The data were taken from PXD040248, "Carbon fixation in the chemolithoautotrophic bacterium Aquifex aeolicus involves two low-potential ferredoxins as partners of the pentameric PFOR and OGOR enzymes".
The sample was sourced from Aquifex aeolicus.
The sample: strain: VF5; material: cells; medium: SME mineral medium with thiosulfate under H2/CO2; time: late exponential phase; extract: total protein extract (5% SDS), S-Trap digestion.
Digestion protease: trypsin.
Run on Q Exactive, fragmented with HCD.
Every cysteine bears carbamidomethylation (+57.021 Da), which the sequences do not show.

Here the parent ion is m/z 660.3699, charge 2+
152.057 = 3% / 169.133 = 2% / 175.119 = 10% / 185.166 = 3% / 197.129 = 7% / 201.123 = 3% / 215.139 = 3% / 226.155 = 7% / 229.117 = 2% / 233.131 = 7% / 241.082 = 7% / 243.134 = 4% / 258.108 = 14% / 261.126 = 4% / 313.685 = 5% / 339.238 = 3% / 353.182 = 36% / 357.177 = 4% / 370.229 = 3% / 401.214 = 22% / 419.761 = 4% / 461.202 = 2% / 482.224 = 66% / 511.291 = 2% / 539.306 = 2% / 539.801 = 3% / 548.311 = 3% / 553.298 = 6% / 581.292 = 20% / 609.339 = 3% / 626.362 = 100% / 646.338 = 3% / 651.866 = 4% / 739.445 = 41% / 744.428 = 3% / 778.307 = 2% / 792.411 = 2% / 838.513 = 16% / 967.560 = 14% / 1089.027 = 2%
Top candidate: [Gln->pyro-Glu]-QLQEVLPKPER [0.99]
Modified residues: cyclisation to pyroglutamate on the N-terminus; Theoretical neutral mass: 1318.7245 Da; Explained intensity: 88%; Bonds covered: 7 of 10; Protein's organism: Aquifex aeolicus; Observed mass: 1318.725 Da; Order not fixed by the main ion series: Q1-L2, P7-K8, P9-E10
Assigned peaks:
152.057 = 3% (none) / 169.133 = 2% (none) / 175.119 = 10% (y1) / 185.166 = 3% (none) / 197.129 = 7% (a2) / 201.123 = 3% (int. EV-CO) / 215.139 = 3% (none) / 226.155 = 7% (int. PK) / 229.117 = 2% (int. EV) / 233.131 = 7% (none) / 241.082 = 7% (none) / 243.134 = 4% (none) / 258.108 = 14% (int. QE) / 261.126 = 4% (none) / 313.685 = 5% (y5^2) / 339.238 = 3% (int. LPK) / 353.182 = 36% (b3) / 357.177 = 4% (int. QEV) / 370.229 = 3% (y6^2) / 401.214 = 22% (y3) / 419.761 = 4% (y7^2) / 461.202 = 2% (none) / 482.224 = 66% (b4) / 511.291 = 2% (none) / 539.306 = 2% (y9-H2O^2) / 539.801 = 3% (y9-NH3^2) / 548.311 = 3% (y9^2) / 553.298 = 6% (a5) / 581.292 = 20% (b5) / 609.339 = 3% (y5-NH3) / 626.362 = 100% (y5) / 646.338 = 3% (none) / 651.866 = 4% (none) / 739.445 = 41% (y6) / 744.428 = 3% (none) / 778.307 = 2% (none) / 792.411 = 2% (none) / 838.513 = 16% (y7) / 967.560 = 14% (y8) / 1089.027 = 2% (none)